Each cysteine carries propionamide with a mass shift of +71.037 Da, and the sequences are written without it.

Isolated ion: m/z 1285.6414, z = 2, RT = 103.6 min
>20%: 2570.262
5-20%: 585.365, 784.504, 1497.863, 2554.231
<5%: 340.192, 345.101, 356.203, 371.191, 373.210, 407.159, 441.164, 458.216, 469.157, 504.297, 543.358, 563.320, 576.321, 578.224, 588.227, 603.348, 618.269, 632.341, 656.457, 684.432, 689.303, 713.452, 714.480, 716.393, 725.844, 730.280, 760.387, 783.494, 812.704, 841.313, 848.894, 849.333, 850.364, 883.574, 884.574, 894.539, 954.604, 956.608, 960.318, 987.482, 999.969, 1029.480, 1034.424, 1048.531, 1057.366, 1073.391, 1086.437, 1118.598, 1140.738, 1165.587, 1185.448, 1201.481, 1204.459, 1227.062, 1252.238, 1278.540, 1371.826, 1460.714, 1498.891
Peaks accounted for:
- 543.358: y5
- 656.457: y6
- 784.504: y8
- 883.574: y9
- 954.604: y10
- 1497.863: y16
- 469.157: b3
- 730.280: b5
- 960.318: b7
- 1073.391: b8
- 1201.481: b9
- 441.164: a3
- 2570.262: precursor
Putative peptide: YCMFNDDIQGTASVAVAGILAALR
Probability correct: 90%
Mods: only the fixed ones | Chemical formula: C112H180N30O35S2 | Theoretical neutral mass: 2569.2669 Da | Share of listed intensity explained: 55% | Bonds covered: 10 of 23 | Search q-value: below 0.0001 | Protein match: NADP-dependent malic enzyme, mitochondrial (ME3, Q16798) | Location: 298-321 | Organism: Homo sapiens | Residues whose order the peaks leave open: Y1-M3, F4-N5, G10-V14, A17-G18, L20-R24

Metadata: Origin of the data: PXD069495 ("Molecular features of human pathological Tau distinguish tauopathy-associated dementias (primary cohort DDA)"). Organism(s): Homo sapiens. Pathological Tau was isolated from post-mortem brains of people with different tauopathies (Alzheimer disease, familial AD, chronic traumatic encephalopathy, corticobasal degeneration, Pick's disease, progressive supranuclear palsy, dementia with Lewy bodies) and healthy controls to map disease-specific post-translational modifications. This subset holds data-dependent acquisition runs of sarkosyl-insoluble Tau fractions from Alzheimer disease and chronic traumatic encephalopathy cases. Sample conditions: material: cerebral cortex; clinical group: Alzheimer disease; extract: sarkosyl-insoluble fraction. Peptides were generated by digestion with trypsin. MS instrument: timsTOF Pro.